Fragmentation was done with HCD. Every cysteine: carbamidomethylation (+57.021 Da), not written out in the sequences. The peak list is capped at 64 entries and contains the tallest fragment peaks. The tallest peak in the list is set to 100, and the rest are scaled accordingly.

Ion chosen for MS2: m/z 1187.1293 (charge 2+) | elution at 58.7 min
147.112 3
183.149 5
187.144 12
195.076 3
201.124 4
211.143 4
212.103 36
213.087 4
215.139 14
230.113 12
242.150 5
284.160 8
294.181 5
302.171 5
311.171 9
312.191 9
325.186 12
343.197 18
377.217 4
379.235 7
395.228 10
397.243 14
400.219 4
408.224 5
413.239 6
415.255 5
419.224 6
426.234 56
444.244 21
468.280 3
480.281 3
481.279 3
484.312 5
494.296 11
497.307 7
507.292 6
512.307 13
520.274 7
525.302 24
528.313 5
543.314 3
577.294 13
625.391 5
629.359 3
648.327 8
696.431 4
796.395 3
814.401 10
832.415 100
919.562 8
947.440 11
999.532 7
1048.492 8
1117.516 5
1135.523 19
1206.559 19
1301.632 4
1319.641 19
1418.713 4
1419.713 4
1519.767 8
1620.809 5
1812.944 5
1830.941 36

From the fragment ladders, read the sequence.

The 2+ precursor ion, m/z 1187.1293, has neutral mass 2372.244 Da.

y fragments, read from the C-terminus, starting with one water and one proton (19.018):
y1 147.112: +128.094 = K
y? 419.224: +272.112 = a gap that this step does not resolve
y? 520.274: +101.050 = T
y? 577.294: +57.020 = G
y? 648.327: +71.033 = A
y? 832.415: +184.088 = a mass that would fit P + S
y? 947.440: +115.025 = D
y? 1048.492: +101.052 = T
y? 1135.523: +87.031 = S
y? 1206.559: +71.036 = A
y? 1319.641: +113.082 = L/I
y? 1418.713: +99.072 = V
y? 1519.767: +101.054 = T
y? 1620.809: +101.042 = T
y? 1830.941: +210.132 = a mass that would fit L/I + P
Whole peptide (MH+) minus the last y ion: 542.31 = a gap that this step does not resolve

Starting from a proton (1.007), the b series reads from the N-terminus:
b2 215.139: +214.132 = a mass that would fit L/I + T
b3 343.197: +128.058 = Q
b4 444.244: +101.047 = T
b5 543.314: +99.070 = V

The steps fix {214.132}QTV{210.132}TTVLASTD{184.088}AGT{272.112}K, where a mass stands for residues that they leave open. Any L could be I.

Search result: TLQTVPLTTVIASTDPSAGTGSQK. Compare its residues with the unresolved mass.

TL accounts for the 214.132 gap (calc. 214.132).
PL accounts for the 210.132 gap (calc. 210.137).
PS accounts for the 184.088 gap (calc. 184.085).
GSQ accounts for the 272.112 gap (calc. 272.112).
Its calculated mass is 2372.243 Da, and the precursor gives 2372.244.

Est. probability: 0.99
Marked peaks: y9 (832.415), b4-H2O (426.234), y19 (1830.941), internal QT-H2O (212.103), b5-H2O (525.302), b4 (444.244), y14 (1319.641), y13 (1206.559), y12 (1135.523), b3 (343.197), b2 (215.139), y6 (577.294), internal PLTTV (512.307), internal QT (230.113), a2 (187.144), b3-H2O (325.186), y10 (947.440), y9-H2O (814.401), internal PLT (312.191), y11 (1048.492), internal TTV-H2O (284.160), y16 (1519.767), y7 (648.327), y5 (520.274), internal PLTT (413.239), y4 (419.224), internal LQ (242.150), internal PL-CO (183.149), internal PLTTVI (625.391), internal LTTV (415.255), y17 (1620.809), internal TTV (302.171), y12-H2O (1117.516), internal PLT-H2O (294.181), y19-H2O (1812.944), internal TV (201.124), y15 isotope (1419.713), y15 (1418.713), internal DP (213.087), internal PL (211.143), y14-H2O (1301.632), y1 (147.112), b5 (543.314)